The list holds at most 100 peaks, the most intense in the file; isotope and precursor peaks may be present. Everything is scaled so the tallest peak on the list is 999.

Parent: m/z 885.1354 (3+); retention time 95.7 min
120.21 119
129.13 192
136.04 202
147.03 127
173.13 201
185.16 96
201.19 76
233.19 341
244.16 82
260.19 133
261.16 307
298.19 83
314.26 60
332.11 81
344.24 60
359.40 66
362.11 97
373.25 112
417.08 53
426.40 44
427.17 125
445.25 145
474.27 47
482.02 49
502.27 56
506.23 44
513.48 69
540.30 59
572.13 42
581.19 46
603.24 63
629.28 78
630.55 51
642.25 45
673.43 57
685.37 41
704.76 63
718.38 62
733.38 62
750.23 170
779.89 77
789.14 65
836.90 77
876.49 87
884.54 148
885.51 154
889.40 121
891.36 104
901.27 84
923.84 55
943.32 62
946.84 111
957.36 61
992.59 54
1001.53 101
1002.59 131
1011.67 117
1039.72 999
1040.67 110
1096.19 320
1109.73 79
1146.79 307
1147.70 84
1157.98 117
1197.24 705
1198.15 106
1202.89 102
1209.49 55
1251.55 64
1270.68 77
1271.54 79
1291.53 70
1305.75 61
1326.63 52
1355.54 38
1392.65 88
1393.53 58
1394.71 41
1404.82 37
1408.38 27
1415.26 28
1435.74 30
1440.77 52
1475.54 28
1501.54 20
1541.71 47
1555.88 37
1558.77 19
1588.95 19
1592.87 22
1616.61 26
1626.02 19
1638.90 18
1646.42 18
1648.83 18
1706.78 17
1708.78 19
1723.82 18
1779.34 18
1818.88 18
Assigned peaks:
147.03 y1
260.19 y2
373.25 y3
502.27 y4
603.24 y5
1001.53 y9
685.37 y12^2
750.23 y13^2
889.40 y15^2
946.84 y16^2
1039.72 y18^2
1096.19 y19^2
1146.79 y20^2
1197.24 y21^2
1270.68 y22^2
261.16 b2
362.11 b3
1440.77 b12
129.13 y1-H2O
244.16 b2-NH3
344.24 b3-H2O
445.25 b4-H2O
1818.88 b16-H2O
233.19 a2
120.21 immonium F
136.04 immonium Y
Interpretation: IFTTIGEDYDERVLPSITTEILK [99%]
Calculated mass: 2652.3898 Da
Precursor error: -2.0 ppm
Taxon: Xenopus laevis
Measured neutral mass: 2652.384 Da

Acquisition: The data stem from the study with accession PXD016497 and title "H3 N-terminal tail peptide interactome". Species sampled: Xenopus laevis. Conditions of this sample: material: egg extract; extract: biotinylated H3.3 N-terminal tail peptide pull-down, streptavidin beads. The digestion used trypsin. Instrument used: Orbitrap Fusion. Fragmentation used: HCD. Fragments were measured at unit resolution, so match them within 0.5 m/z.